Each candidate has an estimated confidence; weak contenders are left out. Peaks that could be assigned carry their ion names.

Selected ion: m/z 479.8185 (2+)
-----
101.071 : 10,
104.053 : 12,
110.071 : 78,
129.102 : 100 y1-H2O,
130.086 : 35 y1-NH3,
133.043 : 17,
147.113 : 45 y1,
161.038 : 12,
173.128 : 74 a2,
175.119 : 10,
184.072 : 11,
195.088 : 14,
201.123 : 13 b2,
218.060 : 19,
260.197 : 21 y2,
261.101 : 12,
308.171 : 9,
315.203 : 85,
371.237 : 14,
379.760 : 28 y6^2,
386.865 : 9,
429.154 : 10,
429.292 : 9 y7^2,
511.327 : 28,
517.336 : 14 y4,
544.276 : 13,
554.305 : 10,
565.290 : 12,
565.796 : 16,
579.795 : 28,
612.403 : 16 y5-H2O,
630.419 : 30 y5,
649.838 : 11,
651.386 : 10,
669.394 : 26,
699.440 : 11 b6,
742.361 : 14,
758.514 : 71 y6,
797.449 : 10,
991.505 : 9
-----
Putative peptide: TVKLKEIK
Reliability: 99%
Formula: C44H83N11O12
Explained intensity: 48%
Bonds covered: 6 of 7
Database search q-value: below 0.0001
From protein: Translation initiation factor IF-3 (infC, B2UMJ5)
Protein positions: 96-103
Residues whose order the peaks leave open: K5-E6
Likely interfering peptide: GCGAGTPVPAK, 2+, precursor 479.25. Ions: 161.04 -> b2 | 218.06 -> b3 | 315.20 -> y3 | 511.33 -> y5 | 669.39 -> y7 | 797.45 -> y9

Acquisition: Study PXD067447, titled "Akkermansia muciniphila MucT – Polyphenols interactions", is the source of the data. The sample was taken from Akkermansia muciniphila ATCC BAA-835. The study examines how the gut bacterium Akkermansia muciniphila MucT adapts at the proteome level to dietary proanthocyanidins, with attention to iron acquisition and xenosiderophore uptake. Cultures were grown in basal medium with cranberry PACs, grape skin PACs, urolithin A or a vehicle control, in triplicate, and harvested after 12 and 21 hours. Conditions of this sample: strain: MucT (ATCC BAA-835); material: cells; medium: basal medium; treatment: vehicle control; time: 21 h. Digested with trypsin. Run on Orbitrap Exploris 480, fragmented with HCD.